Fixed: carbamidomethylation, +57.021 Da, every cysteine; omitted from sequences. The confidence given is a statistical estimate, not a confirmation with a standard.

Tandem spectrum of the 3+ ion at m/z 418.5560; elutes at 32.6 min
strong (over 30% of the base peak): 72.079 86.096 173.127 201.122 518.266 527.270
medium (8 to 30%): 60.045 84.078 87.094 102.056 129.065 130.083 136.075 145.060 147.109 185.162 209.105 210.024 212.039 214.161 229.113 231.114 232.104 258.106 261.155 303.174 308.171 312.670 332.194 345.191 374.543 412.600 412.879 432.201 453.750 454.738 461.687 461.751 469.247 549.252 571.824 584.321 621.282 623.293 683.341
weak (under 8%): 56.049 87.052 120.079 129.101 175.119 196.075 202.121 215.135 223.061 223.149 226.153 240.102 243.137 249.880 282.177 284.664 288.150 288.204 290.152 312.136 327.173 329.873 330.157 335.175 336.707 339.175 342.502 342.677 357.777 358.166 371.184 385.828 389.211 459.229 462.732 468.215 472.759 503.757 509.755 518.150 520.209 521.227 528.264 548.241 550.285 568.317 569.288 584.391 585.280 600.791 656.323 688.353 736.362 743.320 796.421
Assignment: SLEQLDVAHNK [near certain, 99%]
Modified residues: none
Molecular formula: C53H88N16O19
Theoretical neutral mass: 1252.6412 Da
Precursor error: +4.0 ppm
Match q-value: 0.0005
Source protein: Cell wall hydroxyproline-rich glycoprotein (L484_024423, W9S7U2)
Measured neutral mass: 1252.646 Da
Interpreted peaks: {"y2": 261.16, "y4": 469.25, "y5": 568.32, "y5^2": 284.66, "y6": 683.34, "y7": 796.42, "y9^2": 527.27, "b2": 201.12, "y1-H2O": 129.10, "y1-NH3": 130.08, "y8-H2O^2": 453.75, "y9-H2O^2": 518.27, "a1": 60.05, "a2": 173.13, "precursor-NH3^3": 412.88, "VAH internal": 308.17, "imm(V)": 72.08, "imm(L/I)": 86.10, "imm(E)": 102.06}

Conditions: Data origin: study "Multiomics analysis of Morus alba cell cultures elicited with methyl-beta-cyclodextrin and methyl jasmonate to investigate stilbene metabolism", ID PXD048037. Sample origin: Morus alba. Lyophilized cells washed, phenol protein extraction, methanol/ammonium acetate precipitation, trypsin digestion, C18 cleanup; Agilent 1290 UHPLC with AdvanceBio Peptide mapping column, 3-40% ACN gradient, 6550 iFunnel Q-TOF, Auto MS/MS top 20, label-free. Experimental condition: material: suspension culture cells; extract: total protein, phenol extraction, tryptic digest. Enzyme used for proteolysis: trypsin. Mass spectrometer 6550 iFunnel Q-TOF LC/MS, fragmentation CID.